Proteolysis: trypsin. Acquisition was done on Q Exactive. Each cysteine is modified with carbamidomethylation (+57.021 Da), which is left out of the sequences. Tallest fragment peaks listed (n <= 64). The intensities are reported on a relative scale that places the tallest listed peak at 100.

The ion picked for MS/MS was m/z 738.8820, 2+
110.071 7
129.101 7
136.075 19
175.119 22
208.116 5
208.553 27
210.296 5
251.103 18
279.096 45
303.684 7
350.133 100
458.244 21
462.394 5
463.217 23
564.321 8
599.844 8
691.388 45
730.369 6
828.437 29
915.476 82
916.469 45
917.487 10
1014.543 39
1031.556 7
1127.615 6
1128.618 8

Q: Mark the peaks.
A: y1 +R 175.12 | y7 691.39 | y8 +H 828.44 | y9 +S 915.48 | y9^2+ 458.24 | y10 +V 1014.54 | y11 +L 1127.62 | y11^2+ 564.32 | y12^2+ +A 599.84 | b2 +DY 279.10 | b3 +A 350.13 | b4 +L 463.22 | a2 251.10 | prec-NH3^2+ 730.37 | immonium H 110.07 | immonium Y 136.08 | y11 isotope 1128.62

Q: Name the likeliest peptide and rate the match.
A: DYALVSHGAGFALR (99%)

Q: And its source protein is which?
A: NAD-glutamate dehydrogenase (WL73_23860, A0A108JJF1, Burkholderia ubonensis), residues 239 to 252; number of other genes with the same peptide: 13.